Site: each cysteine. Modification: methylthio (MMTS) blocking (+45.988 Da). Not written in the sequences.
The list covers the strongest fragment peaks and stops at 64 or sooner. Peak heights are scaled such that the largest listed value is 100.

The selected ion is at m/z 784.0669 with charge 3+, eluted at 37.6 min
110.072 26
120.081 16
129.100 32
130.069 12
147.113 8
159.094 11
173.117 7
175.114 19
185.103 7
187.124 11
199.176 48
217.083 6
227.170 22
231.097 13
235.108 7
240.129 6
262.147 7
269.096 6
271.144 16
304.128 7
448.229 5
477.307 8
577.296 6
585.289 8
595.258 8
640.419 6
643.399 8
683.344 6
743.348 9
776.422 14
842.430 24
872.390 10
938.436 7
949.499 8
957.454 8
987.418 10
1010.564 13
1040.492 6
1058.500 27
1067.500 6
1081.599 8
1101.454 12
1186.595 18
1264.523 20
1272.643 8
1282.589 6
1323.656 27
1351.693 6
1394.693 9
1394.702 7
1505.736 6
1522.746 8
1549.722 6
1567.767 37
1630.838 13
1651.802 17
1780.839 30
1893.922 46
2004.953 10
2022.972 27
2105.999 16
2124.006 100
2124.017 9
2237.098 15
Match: LLTELEEQAHKTDGSLHWSR - 99%
Precursor error: +3.2 ppm; Intensity explained: 50%; Order taken from the database: G14-L16, S19-R20
Assigned peaks:
mz,ion
2124.006,y18
1893.922,y16
1780.839,y15
1058.500,y9
1323.656,y11
2022.972,y17
110.072,immonium H
842.430,y7
1186.595,y10
1651.802,y14
2105.999,y18-H2O
2237.098,y19
231.097,int(TE)
159.094,immonium W
2004.953,y17-H2O
1394.693,y12
957.454,y8
585.289,y4
1522.746,y13
262.147,y2
1505.736,y13-NH3
1040.492,y9-H2O
217.083,int(TD)
448.229,y3

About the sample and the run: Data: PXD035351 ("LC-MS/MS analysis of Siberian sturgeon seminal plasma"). The sample was obtained from Acipenser baerii. Proteomic characterisation of seminal plasma from mature male Siberian sturgeon after hormone-induced spermiation, combining gel-free LC-MS/MS with 2DE and blue native/SDS-PAGE. There are no experimental groups; six males were sampled and each sample was acquired over several MS1 scan ranges. Conditions of this sample: material: seminal plasma; treatment: LH-RH injection. The enzyme used for digestion was trypsin. Mass spectrometer used: Orbitrap Exploris 480.